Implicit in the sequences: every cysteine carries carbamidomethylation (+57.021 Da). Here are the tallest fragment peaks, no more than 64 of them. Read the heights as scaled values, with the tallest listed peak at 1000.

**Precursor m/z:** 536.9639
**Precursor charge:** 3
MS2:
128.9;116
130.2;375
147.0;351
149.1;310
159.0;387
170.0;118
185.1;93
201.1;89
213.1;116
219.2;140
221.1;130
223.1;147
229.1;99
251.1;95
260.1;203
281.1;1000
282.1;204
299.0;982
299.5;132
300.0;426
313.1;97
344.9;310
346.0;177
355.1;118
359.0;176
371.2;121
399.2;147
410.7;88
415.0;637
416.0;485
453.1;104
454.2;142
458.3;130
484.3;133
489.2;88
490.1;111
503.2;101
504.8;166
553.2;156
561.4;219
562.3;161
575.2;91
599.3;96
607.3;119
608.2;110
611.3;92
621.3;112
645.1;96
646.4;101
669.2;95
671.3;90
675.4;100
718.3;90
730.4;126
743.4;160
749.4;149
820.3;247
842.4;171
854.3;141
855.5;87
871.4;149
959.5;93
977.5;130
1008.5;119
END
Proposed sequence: MQLDLHQLQELLK (secure)
PTMs: none
Formula: C71H121N19O21S
Explained intensity: 14%
Cleavages seen: 7 of 12
Protein: Biotin carboxyl carrier protein of acetyl-CoA carboxylase (Tery_1314, Q116D5)
Protein positions: 1-13
Order not fixed by the main ion series: M1-D4, Q9-L11
Assigned peaks: 147.0 = y1 | 260.1 = y2 | 743.4 = y6 | 871.4 = y7 | 1008.5 = y8 | 504.8 = y8 2+ | 561.4 = y9 2+ | 490.1 = b8 2+ | 484.3 = y4-H2O | 675.4 = y11 2+ or b11 2+

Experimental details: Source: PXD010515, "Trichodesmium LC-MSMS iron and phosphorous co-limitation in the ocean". Sample source (organism): Trichodesmium erythraeum IMS101. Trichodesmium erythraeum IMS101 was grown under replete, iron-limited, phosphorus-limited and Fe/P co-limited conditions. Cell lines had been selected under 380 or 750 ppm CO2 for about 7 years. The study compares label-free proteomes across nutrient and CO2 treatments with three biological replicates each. Experimental condition: strain: IMS101. The proteins were cleaved with trypsin. Instrument = Orbitrap Fusion. Fragment masses are of low resolution, good to about 0.5 m/z.